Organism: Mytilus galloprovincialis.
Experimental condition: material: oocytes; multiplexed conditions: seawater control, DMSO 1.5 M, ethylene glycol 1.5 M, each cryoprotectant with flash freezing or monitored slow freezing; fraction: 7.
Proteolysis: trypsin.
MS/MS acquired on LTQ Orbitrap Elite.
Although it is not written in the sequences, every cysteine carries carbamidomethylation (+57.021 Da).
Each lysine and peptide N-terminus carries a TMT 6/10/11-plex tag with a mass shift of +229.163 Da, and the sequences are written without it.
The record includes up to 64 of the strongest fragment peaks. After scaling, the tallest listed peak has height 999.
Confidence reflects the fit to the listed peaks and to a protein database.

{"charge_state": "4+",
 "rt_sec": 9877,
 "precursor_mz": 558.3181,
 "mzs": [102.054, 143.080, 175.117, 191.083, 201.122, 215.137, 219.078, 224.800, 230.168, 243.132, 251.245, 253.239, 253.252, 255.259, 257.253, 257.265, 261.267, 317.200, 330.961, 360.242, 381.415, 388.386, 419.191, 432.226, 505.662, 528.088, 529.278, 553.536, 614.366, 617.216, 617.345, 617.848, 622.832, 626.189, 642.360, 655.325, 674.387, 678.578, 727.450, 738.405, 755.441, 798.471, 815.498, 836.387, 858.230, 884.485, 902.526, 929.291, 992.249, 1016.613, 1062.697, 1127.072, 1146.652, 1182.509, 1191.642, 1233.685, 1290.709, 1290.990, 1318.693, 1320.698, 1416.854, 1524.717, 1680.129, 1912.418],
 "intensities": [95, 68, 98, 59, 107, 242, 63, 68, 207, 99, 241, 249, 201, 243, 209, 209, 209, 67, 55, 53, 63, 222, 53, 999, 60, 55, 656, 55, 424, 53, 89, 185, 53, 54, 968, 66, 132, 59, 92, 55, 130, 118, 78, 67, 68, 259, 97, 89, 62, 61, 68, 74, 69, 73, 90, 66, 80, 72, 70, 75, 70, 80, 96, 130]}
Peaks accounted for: 175.117 (y1 +R) | 815.498 (y4 +PWK) | 902.526 (y5 +S) | 1146.652 (y7 +MI) | 1233.685 (y8 +S) | 617.345 (y8++) | 738.405 (y10++ +EI) | 317.200 (b1 +S) | 432.226 (b2 +D) | 529.278 (b3 +P) | 642.360 (b4 +L) | 755.441 (b5 +L) | 884.485 (b6 +E) | 798.471 (y4-NH3) | 614.366 (a4) | 727.450 (a5) | 419.191 (int(SMIS)) | 102.054 (imm E) | 230.168 (cleaved tag)
Plausible peptides:
* SDPLLEISMISPWKR - high, 99%
Elemental formula: C96[13C]8H170N22[15N]2O27S; Calculated monoisotopic mass: 2229.2597 Da; Mass error: -7.3 ppm; Matched intensity: 49%; Order not fixed by the main ion series: M9-I10, P12-K14